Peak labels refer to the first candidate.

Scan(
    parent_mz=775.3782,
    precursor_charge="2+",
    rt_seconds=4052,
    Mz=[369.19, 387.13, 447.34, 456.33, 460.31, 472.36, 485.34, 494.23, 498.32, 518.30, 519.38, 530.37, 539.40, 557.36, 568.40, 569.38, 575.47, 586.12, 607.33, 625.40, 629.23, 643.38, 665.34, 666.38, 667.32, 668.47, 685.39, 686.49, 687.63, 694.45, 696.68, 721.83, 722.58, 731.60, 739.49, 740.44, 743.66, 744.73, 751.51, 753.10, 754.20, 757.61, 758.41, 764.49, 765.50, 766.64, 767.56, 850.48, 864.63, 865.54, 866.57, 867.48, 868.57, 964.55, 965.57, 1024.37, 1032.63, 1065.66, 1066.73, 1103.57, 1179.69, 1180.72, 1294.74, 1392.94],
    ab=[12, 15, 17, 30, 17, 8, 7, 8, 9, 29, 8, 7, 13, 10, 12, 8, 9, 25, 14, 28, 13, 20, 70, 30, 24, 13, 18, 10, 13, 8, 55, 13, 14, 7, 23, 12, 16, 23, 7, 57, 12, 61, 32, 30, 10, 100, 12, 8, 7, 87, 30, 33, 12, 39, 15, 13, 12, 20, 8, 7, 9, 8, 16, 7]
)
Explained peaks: 766.64 [prec-H2O^2]; 865.54 [y8]; 665.34 [y6]; 696.68 [y13^2]; 964.55 [y9]; 867.48 [b8-H2O]; 866.57 [y8 iso1]; 764.49 [y7]; 666.38 [y6 iso1]; 518.30 [y5]; 1065.66 [y10]; 685.39 [b6]; 447.34 [y4]; 1294.74 [y12]; 965.57 [y9 iso1]; 568.40 [b5-H2O]; 868.57 [b8-H2O iso1]; 1032.63 [b9]; 686.49 [b6 iso1]; 765.50 [y7 iso1]; 1179.69 [y11]; 1066.73 [y10 iso1]; 1180.72 [y11 iso1]; 519.38 [y5 iso1]; 1103.57 [b10]; 485.34 [b4]
Candidate: [Carbamidomethyl]-TPDNTVTVFAGQDK
Posterior probability: 0.80
Other possibilities: none close

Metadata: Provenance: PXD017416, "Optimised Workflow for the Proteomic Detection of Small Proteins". organism=Bacillus subtilis subsp. subtilis str. 168. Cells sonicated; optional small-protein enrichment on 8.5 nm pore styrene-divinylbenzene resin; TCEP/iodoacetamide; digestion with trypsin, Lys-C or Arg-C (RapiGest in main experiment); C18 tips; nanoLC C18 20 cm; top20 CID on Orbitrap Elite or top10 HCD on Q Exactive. Recorded for this sample: strain: 168 trp+; material: cells; extract: trypsin digest; method: LTQ Orbitrap Elite, CID. The sample was digested using trypsin. Fragmentation by CID. Fragment m/z values are accurate only to about 0.5.